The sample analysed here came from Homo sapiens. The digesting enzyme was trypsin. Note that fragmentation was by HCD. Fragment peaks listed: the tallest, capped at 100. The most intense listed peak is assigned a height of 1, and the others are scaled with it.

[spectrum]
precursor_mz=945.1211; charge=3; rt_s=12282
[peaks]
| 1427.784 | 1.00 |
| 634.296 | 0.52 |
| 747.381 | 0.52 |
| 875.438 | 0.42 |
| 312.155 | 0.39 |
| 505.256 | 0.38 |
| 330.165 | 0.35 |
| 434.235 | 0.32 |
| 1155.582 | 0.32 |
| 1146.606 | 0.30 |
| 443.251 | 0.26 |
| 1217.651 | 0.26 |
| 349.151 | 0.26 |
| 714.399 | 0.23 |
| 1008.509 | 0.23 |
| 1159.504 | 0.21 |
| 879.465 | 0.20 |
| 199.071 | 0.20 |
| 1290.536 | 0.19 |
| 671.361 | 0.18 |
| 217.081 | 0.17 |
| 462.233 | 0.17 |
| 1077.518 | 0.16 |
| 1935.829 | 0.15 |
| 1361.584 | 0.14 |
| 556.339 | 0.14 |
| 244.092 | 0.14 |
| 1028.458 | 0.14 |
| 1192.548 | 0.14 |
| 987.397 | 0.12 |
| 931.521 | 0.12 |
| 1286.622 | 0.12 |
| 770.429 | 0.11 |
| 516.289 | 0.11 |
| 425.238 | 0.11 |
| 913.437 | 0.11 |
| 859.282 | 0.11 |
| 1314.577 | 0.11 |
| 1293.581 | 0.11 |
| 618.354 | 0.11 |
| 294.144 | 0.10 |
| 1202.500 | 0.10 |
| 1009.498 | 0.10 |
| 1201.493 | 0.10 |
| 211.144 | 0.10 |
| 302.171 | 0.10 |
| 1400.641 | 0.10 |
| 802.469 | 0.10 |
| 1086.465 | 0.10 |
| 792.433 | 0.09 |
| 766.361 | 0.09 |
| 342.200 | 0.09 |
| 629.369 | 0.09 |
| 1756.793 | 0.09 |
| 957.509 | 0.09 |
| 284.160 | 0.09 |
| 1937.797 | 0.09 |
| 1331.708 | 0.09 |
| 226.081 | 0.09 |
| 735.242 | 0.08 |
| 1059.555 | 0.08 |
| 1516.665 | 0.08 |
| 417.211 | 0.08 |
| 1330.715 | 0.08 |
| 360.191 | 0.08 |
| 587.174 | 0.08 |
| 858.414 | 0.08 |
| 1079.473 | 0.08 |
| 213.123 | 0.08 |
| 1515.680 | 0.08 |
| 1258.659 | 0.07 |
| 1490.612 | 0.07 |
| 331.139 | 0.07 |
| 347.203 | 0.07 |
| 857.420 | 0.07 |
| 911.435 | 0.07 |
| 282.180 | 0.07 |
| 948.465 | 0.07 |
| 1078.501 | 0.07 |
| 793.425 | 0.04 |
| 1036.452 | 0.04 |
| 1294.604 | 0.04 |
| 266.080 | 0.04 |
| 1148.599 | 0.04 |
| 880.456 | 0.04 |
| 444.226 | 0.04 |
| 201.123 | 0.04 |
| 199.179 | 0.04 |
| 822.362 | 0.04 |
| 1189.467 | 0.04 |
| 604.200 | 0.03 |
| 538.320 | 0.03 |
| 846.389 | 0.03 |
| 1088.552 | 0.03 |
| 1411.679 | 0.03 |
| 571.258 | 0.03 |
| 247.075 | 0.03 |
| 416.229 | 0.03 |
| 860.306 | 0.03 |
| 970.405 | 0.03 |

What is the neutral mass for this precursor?
2832.341 Da, from (m/z − 1.00728) × 3.

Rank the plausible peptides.
[+42.0106]-SSILLDVKPWDDETDMAQLEAC[+57.0215]VR
Assignment confidence: almost certain

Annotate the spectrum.
199.071 b2-H2O, 217.081 b2, 302.171 a3, 312.155 b3-H2O, 330.165 b3, 342.200 int LLD, 425.238 b4-H2O, 443.251 b4, 444.226 int MAQL, 505.256 y4, 538.320 b5-H2O, 556.339 b5, 634.296 y5, 671.361 b6, 747.381 y6, 770.429 b7, 857.420 y7-H2O, 858.414 y7-NH3, 875.438 y7, 1077.518 y9, 1192.548 y10, 1293.581 y11, 1935.829 y16

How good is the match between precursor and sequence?
By calculation the m/z is 945.1176, which means an error of +3.7 ppm.

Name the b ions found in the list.
b2, b3, b4, b5, b6 and b7.